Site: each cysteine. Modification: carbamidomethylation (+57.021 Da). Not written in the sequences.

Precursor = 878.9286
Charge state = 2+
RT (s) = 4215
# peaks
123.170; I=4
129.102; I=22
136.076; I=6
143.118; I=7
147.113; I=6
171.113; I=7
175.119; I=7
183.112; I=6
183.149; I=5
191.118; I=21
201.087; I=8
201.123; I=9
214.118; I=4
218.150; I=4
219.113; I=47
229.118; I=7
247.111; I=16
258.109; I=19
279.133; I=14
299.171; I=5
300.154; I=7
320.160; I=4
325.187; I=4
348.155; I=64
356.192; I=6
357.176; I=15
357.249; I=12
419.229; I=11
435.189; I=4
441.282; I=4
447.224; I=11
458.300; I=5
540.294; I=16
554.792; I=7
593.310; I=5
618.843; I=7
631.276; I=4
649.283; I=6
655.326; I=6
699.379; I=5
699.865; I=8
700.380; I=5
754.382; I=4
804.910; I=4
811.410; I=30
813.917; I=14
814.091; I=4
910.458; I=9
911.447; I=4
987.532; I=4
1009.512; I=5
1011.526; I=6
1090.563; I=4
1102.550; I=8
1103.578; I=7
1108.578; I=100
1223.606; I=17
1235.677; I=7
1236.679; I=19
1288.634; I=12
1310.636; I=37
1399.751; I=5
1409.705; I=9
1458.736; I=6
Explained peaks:
m/z 1108.58: y10
m/z 348.16: b3
m/z 219.11: b2
m/z 1310.64: y12
m/z 811.41: y7
m/z 191.12: a2
m/z 1223.61: y11
m/z 540.29: y4
m/z 447.22: b4
m/z 419.23: a4
m/z 1409.71: y13
m/z 201.12: int(TV)
m/z 201.09: int(AE)
m/z 1102.55: b11
m/z 175.12: y1
m/z 229.12: int(EV)
m/z 554.79: y10 2+
m/z 300.15: int(AEV)
m/z 1011.53: y9
m/z 655.33: y5
m/z 183.11: int(TV-H2O)
m/z 649.28: b6
m/z 754.38: y6
m/z 1090.56: y10-H2O
m/z 631.28: b6-H2O
m/z 320.16: a3
Call: FAEVSDPTVGVDFFAR
Posterior probability: 99%
Mods: none; Elemental formula: C81H117N19O25; Calculated monoisotopic mass: 1755.8468 Da; Error: -2.4 ppm; Intensity explained: 61%; Cleavages seen: 11 of 15; Residues the ladder does not order: F1-A2, T8-V9, F13-A15

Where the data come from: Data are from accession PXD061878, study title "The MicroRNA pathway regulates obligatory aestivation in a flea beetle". Sample source (organism): Psylliodes chrysocephalus. Sample conditions: material: whole body, adult females (pool of 4). The sample was digested using trypsin. Instrument = Q Exactive; fragmentation = HCD.